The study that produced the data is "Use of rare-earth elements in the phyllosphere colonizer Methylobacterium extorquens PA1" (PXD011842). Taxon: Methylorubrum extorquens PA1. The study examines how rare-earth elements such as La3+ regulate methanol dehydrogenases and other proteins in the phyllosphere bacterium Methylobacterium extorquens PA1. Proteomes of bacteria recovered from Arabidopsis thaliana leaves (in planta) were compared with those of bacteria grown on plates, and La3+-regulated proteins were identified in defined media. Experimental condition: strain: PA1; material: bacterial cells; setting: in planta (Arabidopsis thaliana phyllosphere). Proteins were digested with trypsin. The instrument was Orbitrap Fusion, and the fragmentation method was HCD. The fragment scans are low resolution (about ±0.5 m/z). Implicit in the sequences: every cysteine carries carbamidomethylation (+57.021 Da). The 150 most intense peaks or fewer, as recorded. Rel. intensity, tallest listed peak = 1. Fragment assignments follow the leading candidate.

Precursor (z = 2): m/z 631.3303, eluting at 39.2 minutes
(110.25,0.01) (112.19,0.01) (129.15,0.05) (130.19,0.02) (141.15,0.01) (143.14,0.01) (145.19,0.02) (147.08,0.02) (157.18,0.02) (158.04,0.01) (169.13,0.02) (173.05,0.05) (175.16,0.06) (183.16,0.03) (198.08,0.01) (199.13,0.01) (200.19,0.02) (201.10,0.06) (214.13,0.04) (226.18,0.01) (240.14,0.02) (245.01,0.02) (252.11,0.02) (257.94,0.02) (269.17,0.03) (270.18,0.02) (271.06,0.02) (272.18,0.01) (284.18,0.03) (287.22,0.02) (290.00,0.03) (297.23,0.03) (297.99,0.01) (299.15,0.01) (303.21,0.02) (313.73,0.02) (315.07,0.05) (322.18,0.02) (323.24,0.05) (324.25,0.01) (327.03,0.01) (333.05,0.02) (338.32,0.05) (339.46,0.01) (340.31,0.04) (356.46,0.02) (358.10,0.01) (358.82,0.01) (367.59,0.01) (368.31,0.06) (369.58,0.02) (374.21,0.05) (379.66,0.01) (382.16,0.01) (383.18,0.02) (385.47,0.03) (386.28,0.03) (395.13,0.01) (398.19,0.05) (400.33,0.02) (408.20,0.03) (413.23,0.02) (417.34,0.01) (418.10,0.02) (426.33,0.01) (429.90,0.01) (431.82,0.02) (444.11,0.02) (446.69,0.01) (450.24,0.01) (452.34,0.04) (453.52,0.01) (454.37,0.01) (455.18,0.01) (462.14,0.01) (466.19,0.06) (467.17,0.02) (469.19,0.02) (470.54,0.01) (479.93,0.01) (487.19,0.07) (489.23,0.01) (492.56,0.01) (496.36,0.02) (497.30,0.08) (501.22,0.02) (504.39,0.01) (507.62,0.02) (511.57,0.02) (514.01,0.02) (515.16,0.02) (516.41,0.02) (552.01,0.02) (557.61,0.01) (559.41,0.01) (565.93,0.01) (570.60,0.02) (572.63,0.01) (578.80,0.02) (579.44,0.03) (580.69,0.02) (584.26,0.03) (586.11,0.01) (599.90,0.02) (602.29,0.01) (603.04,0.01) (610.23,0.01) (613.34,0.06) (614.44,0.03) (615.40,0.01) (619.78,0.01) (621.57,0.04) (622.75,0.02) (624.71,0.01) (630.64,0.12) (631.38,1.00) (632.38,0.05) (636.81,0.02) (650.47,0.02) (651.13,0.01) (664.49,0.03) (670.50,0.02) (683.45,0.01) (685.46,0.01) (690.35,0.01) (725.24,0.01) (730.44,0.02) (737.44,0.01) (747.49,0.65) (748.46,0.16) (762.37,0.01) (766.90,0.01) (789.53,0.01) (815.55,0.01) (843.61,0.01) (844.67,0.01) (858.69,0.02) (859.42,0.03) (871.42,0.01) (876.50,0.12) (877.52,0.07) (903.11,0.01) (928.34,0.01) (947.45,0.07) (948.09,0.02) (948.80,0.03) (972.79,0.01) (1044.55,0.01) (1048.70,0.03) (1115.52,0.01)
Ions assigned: y1 +R 175.16; y2 +Q 303.21; y3 +Y 466.19; y6 +PAL 747.49; y7 +E 876.50; y8 +A 947.45; b3 +GGV 214.13; y6-NH3 730.44; y7-NH3 859.42; b4-H2O 297.23; b5-H2O 368.31; b6-H2O 497.30; a4 287.22; a6 487.19; y3 iso1 467.17; y6 iso1 748.46; y7 iso1 877.52
Candidate: GGVTAEPALYQR (very high)
Modified residues: none; Chemical formula: C55H88N16O18; Mass error: -0.2 ppm; Bond coverage: 7 of 11; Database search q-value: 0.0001; Protein match: Transcriptional regulator (BK022_17330, A0A1S1P502); Location: 99-110; Taxon: Methylorubrum extorquens